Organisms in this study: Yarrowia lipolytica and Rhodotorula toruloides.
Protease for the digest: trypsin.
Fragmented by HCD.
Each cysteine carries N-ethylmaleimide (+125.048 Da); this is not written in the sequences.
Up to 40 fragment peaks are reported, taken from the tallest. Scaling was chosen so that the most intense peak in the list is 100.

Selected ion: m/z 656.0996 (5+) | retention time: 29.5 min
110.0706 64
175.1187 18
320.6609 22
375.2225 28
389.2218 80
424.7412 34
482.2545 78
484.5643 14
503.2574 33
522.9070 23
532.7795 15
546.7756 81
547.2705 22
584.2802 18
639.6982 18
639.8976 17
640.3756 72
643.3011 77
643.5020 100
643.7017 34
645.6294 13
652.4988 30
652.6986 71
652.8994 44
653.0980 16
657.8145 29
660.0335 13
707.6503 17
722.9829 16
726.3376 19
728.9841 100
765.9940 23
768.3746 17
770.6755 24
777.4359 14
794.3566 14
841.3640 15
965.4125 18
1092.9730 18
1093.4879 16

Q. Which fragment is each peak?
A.
y1+ +R 175.1187
y4+ +QAE 503.2574
y5++ +H 320.6609
y6+ +Q 768.3746
y10++ 584.2802
y11++ +F 657.8145
y12++ +H 726.3376
y12+++ 484.5643
y13+++ +D 522.9070
y14++ +D 841.3640
y16++ +TM(+15.99) 965.4125
y19++ +PSA 1092.9730
y19+++ 728.9841
b6+ 640.3756
b7+ +H 777.4359
b7++ 389.2218
b8++ +A 424.7412
b9++ +D 482.2545
b10++ +E 546.7756
b21+++ 770.6755
b22+++ +A 794.3566
precursor-CH4SO^5 643.3011
precursor-H2O^5 652.4988
precursor-NH3^5 652.6986
imm(H) 110.0706
precursor-CH4SO^5 M+1 643.5020
precursor-CH4SO^5 M+2 643.7017
precursor-NH3^5 M+1 652.8994
precursor-NH3^5 M+2 653.0980

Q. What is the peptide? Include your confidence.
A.
1) LREAVAHADEPSATM(+15.99)DDHFAEAQQHQAER, 99%